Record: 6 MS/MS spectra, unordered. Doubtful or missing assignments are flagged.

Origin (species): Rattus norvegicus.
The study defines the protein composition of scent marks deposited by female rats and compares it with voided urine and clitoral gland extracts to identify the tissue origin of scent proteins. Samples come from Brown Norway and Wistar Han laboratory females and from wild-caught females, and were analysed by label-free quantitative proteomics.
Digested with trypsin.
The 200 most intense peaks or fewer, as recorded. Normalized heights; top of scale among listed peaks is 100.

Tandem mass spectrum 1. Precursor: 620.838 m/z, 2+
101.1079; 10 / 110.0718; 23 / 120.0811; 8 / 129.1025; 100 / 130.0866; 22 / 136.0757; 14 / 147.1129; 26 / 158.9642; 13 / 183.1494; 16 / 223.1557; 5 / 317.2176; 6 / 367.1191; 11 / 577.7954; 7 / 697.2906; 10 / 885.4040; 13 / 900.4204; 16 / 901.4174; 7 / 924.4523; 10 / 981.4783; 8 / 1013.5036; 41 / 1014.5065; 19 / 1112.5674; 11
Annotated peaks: 147.1129 y1 +K; 317.2176 y3 +GL; 900.4204 y8; 1013.5036 y9 +I; 1112.5674 y10 +V; 924.4523 b8; 981.4783 b9 +G; 129.1025 y1-H2O; 130.0866 y1-NH3; 101.1079 a1; 120.0811 Imm-F; 901.4174 y8 M+1; 1014.5065 y9 M+1
Candidate peptides:
* KVINAFNDGLK and a sodium ion in place of a proton (+21.982 Da), position not fixed by the fragments (probable, 90%)

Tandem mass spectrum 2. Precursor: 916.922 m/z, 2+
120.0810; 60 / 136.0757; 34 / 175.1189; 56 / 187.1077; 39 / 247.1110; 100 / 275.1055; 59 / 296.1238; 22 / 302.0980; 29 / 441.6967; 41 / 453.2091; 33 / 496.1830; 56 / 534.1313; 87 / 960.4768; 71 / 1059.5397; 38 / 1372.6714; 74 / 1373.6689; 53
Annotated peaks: 175.1189 y1 +R; 960.4768 y8; 1059.5397 y9 +V; 1372.6714 y12 +PSE; 187.1077 internal VS; 120.0810 Imm-F; 136.0757 Imm-Y; 1373.6689 y12 M+1
Candidate peptides:
* IC(+57.02)ADPSEVSSFSYLTR with an M+1 precursor (probable, 85%)
Protein's organism: Rattus norvegicus

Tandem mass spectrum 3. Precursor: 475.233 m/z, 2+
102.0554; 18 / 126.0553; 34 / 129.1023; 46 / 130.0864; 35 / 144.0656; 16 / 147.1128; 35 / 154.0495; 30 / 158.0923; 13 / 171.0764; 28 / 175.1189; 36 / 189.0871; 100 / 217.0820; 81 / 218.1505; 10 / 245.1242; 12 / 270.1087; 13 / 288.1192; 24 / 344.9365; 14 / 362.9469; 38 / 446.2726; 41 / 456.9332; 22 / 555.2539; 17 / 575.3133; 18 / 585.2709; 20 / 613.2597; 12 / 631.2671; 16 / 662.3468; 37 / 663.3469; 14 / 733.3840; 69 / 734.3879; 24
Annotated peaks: 175.1189 y1 +R; 446.2726 y4 +ALS; 575.3133 y5 +E; 662.3468 y6 +S; 733.3840 y7 +A; 217.0820 b2 +SE; 288.1192 b3 +A; 158.0923 y1-NH3; 245.1242 y2-NH3; 270.1087 b3-H2O; 189.0871 a2; 102.0554 Imm-E; 663.3469 y6 M+1; 734.3879 y7 M+1
Candidate peptides:
* SEASEALSR (confident, 99%)
Protein's organism: Rattus norvegicus

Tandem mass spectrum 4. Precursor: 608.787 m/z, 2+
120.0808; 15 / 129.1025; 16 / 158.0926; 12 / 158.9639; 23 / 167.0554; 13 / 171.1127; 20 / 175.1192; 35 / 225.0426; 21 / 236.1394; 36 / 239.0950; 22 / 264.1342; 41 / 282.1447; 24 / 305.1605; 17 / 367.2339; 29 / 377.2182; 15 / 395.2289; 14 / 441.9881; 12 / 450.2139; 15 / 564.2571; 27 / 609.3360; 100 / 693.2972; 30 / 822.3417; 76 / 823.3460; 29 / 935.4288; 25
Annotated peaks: 395.2289 y3 +FTK; 564.2571 b5; 693.2972 b6 +E; 822.3417 b7 +E; 129.1025 y1-H2O; 377.2182 y3-H2O; 120.0808 Imm-F; 823.3460 b7 M+1
Candidate peptides:
* FCKNAEEFTK (unlikely, 25%)

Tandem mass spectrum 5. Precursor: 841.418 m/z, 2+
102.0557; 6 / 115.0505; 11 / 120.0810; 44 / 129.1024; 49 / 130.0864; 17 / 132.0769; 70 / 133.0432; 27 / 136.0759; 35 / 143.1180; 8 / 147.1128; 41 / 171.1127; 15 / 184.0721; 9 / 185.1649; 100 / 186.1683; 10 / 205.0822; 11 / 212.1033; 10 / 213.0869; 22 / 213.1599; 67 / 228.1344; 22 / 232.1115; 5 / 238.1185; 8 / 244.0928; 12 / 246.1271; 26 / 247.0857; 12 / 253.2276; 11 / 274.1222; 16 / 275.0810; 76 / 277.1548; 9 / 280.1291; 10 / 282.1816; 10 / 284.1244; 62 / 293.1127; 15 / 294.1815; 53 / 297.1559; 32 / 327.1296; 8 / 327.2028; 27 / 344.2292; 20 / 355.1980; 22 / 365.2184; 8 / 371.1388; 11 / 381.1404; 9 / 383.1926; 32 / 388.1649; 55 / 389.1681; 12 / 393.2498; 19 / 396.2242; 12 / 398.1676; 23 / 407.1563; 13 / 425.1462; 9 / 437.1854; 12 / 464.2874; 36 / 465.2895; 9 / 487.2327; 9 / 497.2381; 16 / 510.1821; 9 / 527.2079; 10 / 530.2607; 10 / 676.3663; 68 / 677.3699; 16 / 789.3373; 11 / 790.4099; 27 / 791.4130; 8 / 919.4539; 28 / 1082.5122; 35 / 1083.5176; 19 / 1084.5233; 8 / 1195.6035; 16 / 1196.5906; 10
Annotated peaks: 147.1128 y1 +K; 294.1815 y2 +F; 393.2498 y3 +V; 464.2874 y4 +A; 676.3663 y6 +PD; 790.4099 y7 +N; 919.4539 y8 +Q(+0.98); 1082.5122 y9 +Y; 1195.6035 y10 +L; 213.1599 b2 +VL; 327.2028 b3 +N; 487.2327 b4 +C(+57.02); 129.1024 y1-H2O; 130.0864 y1-NH3; 277.1548 y2-NH3; 185.1649 a2; 143.1180 internal AV-CO; 171.1127 internal AV; 212.1033 internal NP; 213.0869 internal PD; 228.1344 internal LN; 244.0928 internal Q(+0.98)N; 246.1271 internal C(+57.02)L-CO; 247.0857 internal NC(+57.02)-CO; 274.1222 internal C(+57.02)L; 275.0810 internal NC(+57.02); 284.1244 internal PDA; 293.1127 internal YQ(+0.98); 327.1296 internal NPD; 383.1926 internal PDAV; 388.1649 internal LNC(+57.02); 398.1676 internal NPDA; 407.1563 internal YQ(+0.98)N; 437.1854 internal C(+57.02)LY; 530.2607 internal PDAVF; 120.0810 Imm-F; 133.0432 Imm-C(cam); 136.0759 Imm-Y; 186.1683 a2 M+1; 389.1681 internal LNC(+57.02) M+1; 465.2895 y4 M+1; 677.3699 y6 M+1; 791.4130 y7 M+1; 1083.5176 y9 M+1; 1084.5233 y9 M+2
Candidate peptides:
* VLNC(+57.02)LYQ(+0.98)NPDAVFK (confident, 98%)
Protein's organism: Rattus norvegicus

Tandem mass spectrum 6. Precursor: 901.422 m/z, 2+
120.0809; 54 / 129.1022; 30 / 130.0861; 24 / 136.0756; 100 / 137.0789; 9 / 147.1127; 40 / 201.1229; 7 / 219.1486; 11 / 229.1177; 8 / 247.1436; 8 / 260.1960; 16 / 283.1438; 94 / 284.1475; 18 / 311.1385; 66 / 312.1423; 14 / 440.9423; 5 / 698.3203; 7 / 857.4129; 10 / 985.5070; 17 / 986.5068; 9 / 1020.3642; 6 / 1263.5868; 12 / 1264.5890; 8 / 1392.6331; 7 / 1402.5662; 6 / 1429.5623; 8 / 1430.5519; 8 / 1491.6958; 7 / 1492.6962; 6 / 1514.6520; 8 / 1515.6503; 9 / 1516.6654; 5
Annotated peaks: 147.1127 y1 +K; 260.1960 y2 +L; 1263.5868 y11; 1392.6331 y12 +E; 1491.6958 y13 +V; 311.1385 b2 +YF; 1429.5623 b12; 129.1022 y1-H2O; 130.0861 y1-NH3; 283.1438 a2; 201.1229 internal VE-CO; 219.1486 internal FV-CO; 229.1177 internal VE; 247.1436 internal FV; 120.0809 Imm-F; 136.0756 Imm-Y; 137.0789 Imm-Y M+1; 284.1475 a2 M+1; 312.1423 b2 M+1; 1264.5890 y11 M+1; 1492.6962 y13 M+1
Candidate peptides:
* YFVEYDGGNTFNILK, carrying a sodium ion in place of a proton (+21.982 Da) at an undetermined site (possible, 40%)